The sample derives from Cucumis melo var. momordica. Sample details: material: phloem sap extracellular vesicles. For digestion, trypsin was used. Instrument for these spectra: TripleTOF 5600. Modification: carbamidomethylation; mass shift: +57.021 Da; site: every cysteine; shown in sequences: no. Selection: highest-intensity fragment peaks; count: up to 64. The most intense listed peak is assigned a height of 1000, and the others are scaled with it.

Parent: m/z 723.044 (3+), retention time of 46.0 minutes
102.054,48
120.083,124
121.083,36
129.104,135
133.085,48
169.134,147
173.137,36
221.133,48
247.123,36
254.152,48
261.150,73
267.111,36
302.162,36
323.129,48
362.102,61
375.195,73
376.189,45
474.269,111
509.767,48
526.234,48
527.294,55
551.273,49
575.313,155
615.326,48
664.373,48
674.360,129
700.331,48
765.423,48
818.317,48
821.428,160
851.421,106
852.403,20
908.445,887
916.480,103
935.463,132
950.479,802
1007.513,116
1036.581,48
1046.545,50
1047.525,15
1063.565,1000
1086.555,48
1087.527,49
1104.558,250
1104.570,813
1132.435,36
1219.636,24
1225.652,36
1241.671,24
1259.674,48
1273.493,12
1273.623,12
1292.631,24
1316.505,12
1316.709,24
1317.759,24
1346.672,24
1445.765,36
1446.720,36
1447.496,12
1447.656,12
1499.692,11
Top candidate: KPIGMFFELPVGEFTVNNK [99%]
Mods: none; Molecular formula: C102H155N23O27S; Matched intensity: 70%; Cleavages seen: 12 of 18; Measured neutral mass: 2166.110 Da; Residues whose order the peaks leave open: K1-M5, N17-K19
Fragment ions:
mz,ion
375.195,y3
474.269,y4
575.313,y5
851.421,y7
908.445,y8
1007.513,y9
1104.570,y10
1346.672,y12
527.294,b5
674.360,b6
821.428,b7
950.479,b8
1063.565,b9
1259.674,b11
1316.709,b12
1445.765,b13
1086.555,y10-H2O
1087.527,y10-NH3
1046.545,b9-NH3
1241.671,b11-H2O
102.054,imm. E
120.083,imm. F